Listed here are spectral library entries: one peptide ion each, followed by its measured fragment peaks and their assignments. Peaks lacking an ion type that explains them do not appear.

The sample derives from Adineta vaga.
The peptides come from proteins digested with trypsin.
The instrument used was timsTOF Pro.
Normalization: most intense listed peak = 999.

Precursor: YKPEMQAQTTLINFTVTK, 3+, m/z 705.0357
- 248.1595  204 = y2
- 292.1684  155 = b2
- 389.1786  169 = b6++
- 424.7085  232 = b7++
- 518.8013  174 = y9++
- 569.3261  162 = y10++
- 580.7693  144 = b10-H2O++
- 637.3218  196 = b11-H2O++
- 709.3851  789 = y6
- 777.3566  234 = b6
- 822.4710  999 = y7
- 935.5579  432 = y8
- 959.4125  148 = b8-NH3
- 1036.6042  599 = y9
ID confidence: near certain, 99%

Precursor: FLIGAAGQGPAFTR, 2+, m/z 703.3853
- 233.1649  187 = a2
- 261.1595  222 = b2
- 591.3292  256 = y5
- 648.3497  727 = y6
- 776.4073  174 = y7
- 833.4273  801 = y8
- 904.4648  759 = y9
- 975.4970  345 = y10
- 1032.5210  999 = y11
- 1145.6058  425 = y12
ID confidence: near certain, 99%

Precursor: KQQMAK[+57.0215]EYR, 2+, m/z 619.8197
- 239.1510  59 = b2-H2O
- 338.1802  155 = y2
- 368.1961  61 = b3-NH3
- 385.2220  272 = b3
- 467.2235  198 = y3
- 499.2387  65 = b4-NH3
- 516.2597  85 = b4
- 546.7638  142 = y8-H2O++
- 547.2615  411 = y8-NH3++
- 555.7759  98 = y8++
- 587.3010  75 = b5
- 610.8028  76 = parent-H2O++
- 611.3100  483 = parent-NH3++
- 652.3398  246 = y4
- 723.3810  505 = y5
- 772.4131  61 = b6
- 837.3932  56 = y6-NH3
- 854.4181  738 = y6
- 901.4645  95 = b7
- 965.4531  92 = y7-NH3
- 982.4787  999 = y7
- 1093.5042  134 = y8-NH3
- 1110.5348  337 = y8
- 1111.5447  379 = y8 isotope
ID confidence: very likely, 90%